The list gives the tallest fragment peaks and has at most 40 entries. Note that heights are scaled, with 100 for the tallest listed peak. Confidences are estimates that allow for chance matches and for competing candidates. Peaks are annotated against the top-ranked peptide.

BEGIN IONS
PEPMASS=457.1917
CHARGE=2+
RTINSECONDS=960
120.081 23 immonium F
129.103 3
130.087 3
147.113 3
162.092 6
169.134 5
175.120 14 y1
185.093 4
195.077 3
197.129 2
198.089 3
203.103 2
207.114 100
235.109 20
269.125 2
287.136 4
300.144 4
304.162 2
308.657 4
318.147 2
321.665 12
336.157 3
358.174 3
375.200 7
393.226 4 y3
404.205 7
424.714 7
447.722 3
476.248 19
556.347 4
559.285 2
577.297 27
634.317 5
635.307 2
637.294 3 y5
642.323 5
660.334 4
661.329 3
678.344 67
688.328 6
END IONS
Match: EM(+15.99)EDFAR (highly likely)
Formula: C37H56N10O15S
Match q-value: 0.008
Measured neutral mass: 912.369 Da
Stretches of unproven order: E1-M2, E3-D4, F5-A6

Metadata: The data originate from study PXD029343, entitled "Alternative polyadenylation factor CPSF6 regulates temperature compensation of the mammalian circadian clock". The biological material was derived from Homo sapiens. Experimental condition: strain: U-2 OS; material: cells. The proteins were cleaved with trypsin. Acquired on Q Exactive HF with HCD.